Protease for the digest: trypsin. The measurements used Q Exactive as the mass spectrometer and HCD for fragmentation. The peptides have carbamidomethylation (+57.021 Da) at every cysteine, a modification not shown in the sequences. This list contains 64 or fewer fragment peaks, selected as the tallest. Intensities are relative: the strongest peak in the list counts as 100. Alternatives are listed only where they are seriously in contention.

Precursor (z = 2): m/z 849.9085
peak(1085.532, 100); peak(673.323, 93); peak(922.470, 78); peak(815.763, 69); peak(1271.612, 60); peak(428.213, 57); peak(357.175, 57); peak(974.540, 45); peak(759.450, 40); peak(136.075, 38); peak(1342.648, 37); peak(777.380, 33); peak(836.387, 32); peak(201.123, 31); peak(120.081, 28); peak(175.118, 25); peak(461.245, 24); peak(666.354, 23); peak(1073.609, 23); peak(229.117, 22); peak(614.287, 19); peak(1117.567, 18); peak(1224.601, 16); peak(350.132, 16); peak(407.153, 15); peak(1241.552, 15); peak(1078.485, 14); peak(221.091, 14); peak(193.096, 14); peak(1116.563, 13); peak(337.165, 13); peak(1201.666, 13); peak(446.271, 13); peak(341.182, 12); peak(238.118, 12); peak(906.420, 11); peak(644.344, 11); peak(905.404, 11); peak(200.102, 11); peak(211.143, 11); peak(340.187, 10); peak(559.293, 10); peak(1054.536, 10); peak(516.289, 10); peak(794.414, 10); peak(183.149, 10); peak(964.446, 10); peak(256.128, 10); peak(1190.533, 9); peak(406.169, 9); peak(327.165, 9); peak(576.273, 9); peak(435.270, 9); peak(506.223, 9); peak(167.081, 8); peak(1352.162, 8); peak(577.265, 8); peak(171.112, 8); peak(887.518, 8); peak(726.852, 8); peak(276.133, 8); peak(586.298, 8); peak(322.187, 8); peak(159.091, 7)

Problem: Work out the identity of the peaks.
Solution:
- 136.075: imm. Y
- 159.091: imm. W
- 175.118: y1
- 193.096: internal-GY-CO
- 200.102: internal-QA
- 201.123: a2
- 221.091: internal-GY
- 229.117: b2
- 357.175: b3
- 406.169: internal-GQGY
- 428.213: b4
- 446.271: y4
- 586.298: a5
- 614.287: b5
- 666.354: y6
- 726.852: y13-H2O++
- 777.380: y7-NH3
- 794.414: y7
- 905.404: b8
- 922.470: y9
- 1085.532: y10
- 1271.612: y11
- 1342.648: y12

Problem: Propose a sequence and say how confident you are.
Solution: DLQAWYAGQGYSLAR 90%

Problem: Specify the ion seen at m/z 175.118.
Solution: m/z 175.118 is due to y1, that is, the last residue (R), charge 1+.